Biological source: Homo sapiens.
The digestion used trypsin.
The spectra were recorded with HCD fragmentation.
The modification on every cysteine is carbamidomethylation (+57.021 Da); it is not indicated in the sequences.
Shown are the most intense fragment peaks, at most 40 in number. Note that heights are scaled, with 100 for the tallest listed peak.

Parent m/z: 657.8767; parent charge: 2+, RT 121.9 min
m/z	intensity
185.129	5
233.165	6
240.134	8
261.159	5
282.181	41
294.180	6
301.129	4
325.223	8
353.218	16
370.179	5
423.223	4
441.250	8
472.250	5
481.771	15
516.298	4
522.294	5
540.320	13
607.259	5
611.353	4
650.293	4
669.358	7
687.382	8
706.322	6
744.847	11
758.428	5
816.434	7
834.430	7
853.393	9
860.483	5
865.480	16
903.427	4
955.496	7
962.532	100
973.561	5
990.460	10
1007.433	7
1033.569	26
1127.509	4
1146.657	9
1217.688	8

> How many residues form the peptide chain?
Residue count: 12.

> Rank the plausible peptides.
PAIAPPVFVFQ[Deamidated]K, almost certain

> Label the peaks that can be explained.
m/z 962.532: y8
m/z 282.181: b3
m/z 1033.569: y9
m/z 353.218: b4
m/z 865.480: y7
m/z 481.771: y8(2+)
m/z 540.320: internal PPVFV
m/z 1146.657: y10
m/z 441.250: internal PPVF
m/z 325.223: a4
m/z 1217.688: y11
m/z 687.382: internal PPVFVF
m/z 669.358: y5
m/z 294.180: internal PPV
m/z 522.294: y4
m/z 185.129: internal AI
m/z 423.223: y3